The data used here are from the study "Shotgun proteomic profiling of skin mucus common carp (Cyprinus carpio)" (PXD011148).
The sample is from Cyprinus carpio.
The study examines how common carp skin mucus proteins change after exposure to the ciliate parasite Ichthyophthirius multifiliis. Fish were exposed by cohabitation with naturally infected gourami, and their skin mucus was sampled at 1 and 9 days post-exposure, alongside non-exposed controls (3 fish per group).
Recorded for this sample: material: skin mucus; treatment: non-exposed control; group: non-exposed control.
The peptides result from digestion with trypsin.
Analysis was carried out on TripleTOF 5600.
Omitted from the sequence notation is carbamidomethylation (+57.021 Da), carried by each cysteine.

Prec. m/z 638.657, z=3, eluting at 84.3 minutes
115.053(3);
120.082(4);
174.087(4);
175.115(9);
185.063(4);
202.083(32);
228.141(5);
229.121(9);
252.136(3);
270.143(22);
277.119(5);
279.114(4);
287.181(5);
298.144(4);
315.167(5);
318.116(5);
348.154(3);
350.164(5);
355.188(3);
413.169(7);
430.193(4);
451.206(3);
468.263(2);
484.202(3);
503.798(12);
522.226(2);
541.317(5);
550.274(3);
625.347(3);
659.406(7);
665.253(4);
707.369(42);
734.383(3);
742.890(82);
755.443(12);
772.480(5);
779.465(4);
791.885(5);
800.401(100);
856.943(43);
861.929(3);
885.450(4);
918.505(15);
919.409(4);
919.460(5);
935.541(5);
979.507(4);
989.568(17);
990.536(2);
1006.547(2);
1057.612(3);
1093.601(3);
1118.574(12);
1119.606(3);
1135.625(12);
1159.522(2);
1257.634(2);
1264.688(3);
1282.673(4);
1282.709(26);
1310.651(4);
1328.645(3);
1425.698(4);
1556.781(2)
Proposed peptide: SNIDAMFEAYITNLRR
Confidence: firm, 99%
Molecular formula: C83H132N24O26S
Matched intensity: 73%
Backbone bonds with an ion: 10 of 15
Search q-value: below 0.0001
Measured neutral mass: 1912.949 Da
Residues the ladder does not order: S1-N2, I11-R15
Peak identities:
115.053(3) [?];
120.082(4) [imm. F];
174.087(4) [a2];
175.115(9) [y1];
185.063(4) [?];
202.083(32) [b2];
228.141(5) [?];
229.121(9) [internal ID];
252.136(3) [?];
270.143(22) [?];
277.119(5) [internal FE];
279.114(4) [internal MF];
287.181(5) [?];
298.144(4) [b3-NH3];
315.167(5) [b3];
318.116(5) [?];
348.154(3) [internal FEA];
350.164(5) [?];
355.188(3) [?];
413.169(7) [b4-NH3];
430.193(4) [b4];
451.206(3) [?];
468.263(2) [?];
484.202(3) [b5-NH3];
503.798(12) [y8²⁺];
522.226(2) [?];
541.317(5) [y4-NH3];
550.274(3) [?];
625.347(3) [?];
659.406(7) [?];
665.253(4) [?];
707.369(42) [y11²⁺];
734.383(3) [y12-NH3²⁺];
742.890(82) [y12²⁺];
755.443(12) [y6-NH3];
772.480(5) [y6];
779.465(4) [?];
791.885(5) [y13-NH3²⁺];
800.401(100) [y13²⁺];
856.943(43) [y14²⁺];
861.929(3) [?];
885.450(4) [?];
918.505(15) [y7-NH3];
919.409(4) [?];
919.460(5) [?];
935.541(5) [y7];
979.507(4) [?];
989.568(17) [y8-NH3];
990.536(2) [?];
1006.547(2) [?];
1057.612(3) [?];
1093.601(3) [?];
1118.574(12) [?];
1119.606(3) [?];
1135.625(12) [y9];
1159.522(2) [?];
1257.634(2) [?];
1264.688(3) [y10-H2O];
1282.673(4) [y10];
1282.709(26) [?];
1310.651(4) [?];
1328.645(3) [?];
1425.698(4) [?];
1556.781(2) [?]